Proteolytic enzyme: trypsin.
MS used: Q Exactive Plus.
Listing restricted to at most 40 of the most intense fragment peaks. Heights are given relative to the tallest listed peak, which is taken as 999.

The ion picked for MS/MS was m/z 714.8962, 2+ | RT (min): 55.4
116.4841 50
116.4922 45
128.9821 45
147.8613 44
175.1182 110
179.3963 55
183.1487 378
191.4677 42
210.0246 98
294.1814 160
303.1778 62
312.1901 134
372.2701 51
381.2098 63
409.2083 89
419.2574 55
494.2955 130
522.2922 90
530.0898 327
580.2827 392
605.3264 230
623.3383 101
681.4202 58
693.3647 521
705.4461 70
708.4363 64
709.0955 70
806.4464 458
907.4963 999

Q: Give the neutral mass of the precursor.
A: It comes to 1427.778 Da, via (m/z − 1.00728) × 2.

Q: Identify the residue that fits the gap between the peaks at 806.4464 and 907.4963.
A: The two peaks differ by 101.0499; this matches threonine (T), residue mass 101.0477.

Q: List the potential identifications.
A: [Gln->pyro-Glu]-QLSPITLLNYQR, confident

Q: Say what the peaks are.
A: 175.1182 y1, 303.1778 y2, 580.2827 y4, 693.3647 y5, 806.4464 y6, 907.4963 y7, 409.2083 b4, 522.2922 b5, 623.3383 b6, 605.3264 b6-H2O, 381.2098 a4, 494.2955 a5, 294.1814 PIT-H2O internal, 312.1901 PIT internal

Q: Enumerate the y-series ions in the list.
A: y1, y2, y4, y5, y6 and y7.

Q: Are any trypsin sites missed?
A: It has none.